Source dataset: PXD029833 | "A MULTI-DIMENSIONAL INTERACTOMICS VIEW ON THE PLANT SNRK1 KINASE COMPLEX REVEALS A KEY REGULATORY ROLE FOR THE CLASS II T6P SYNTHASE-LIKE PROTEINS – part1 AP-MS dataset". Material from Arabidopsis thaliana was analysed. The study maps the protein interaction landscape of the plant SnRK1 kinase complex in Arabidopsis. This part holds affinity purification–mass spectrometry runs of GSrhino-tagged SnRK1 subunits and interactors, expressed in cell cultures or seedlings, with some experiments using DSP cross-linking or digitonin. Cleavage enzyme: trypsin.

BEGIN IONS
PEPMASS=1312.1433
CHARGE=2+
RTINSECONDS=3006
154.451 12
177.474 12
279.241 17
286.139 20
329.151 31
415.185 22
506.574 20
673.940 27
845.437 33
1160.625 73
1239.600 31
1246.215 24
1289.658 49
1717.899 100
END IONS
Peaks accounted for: 329.151 y2, 845.437 b8, 1160.625 b11, 1289.658 b12, 1717.899 b16, 286.139 internal-GID
What it could be:
* RTLSSTAQTTIEIDSLYEGIDFY 60%